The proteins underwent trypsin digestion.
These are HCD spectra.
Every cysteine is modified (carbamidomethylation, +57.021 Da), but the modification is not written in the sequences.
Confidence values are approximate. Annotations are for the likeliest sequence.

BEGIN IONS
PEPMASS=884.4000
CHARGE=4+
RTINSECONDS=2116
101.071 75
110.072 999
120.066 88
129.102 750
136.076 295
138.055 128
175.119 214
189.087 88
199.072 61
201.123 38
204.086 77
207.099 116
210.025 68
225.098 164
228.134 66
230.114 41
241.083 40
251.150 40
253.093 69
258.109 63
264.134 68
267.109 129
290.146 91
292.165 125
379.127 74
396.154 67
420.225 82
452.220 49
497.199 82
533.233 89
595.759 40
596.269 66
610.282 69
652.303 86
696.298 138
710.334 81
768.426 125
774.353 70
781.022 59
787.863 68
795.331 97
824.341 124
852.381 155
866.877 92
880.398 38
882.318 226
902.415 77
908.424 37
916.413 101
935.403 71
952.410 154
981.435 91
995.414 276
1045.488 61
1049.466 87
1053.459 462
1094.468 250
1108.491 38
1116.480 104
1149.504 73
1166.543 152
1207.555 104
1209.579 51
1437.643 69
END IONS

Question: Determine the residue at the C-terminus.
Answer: R, that is, arginine.

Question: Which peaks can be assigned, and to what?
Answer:
101.071,immonium Q
110.072,immonium H
136.076,immonium Y
175.119,y1
225.098,int SH
228.134,int NI
230.114,int TQ
241.083,b2
251.150,int HL
253.093,int DH
258.109,y4-H2O++
267.109,int EH
290.146,y2
396.154,int EHE
497.199,int TEHE
533.233,y4
595.759,b11-NH3++
652.303,y10++
696.298,y5
710.334,b13-H2O++
787.863,b14++
824.341,y6
852.381,b15++
866.877,y14++
882.318,b8
916.413,y15++
935.403,y7-NH3
952.410,y7
995.414,b9
1049.466,y17++
1053.459,y8
1094.468,b10
1116.480,b20++
1149.504,y9-NH3
1166.543,y9
1207.555,b11
1437.643,b13

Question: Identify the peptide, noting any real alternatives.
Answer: (pyro)-QESSESHNIVITEHEVAQDDHLTQQYNEDR
P(correct): 0.99

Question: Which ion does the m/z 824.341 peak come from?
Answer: The m/z 824.341 peak is y6, meaning the last 6 residues (QYNEDR), charge 1+.

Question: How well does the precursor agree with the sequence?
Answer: A theoretical m/z of 884.3965 puts the error at +4.0 ppm.

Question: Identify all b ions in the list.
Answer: b2, b8, b9, b10, b11, b13, b14, b15 and b20.

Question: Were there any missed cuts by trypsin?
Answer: No missed cleavages.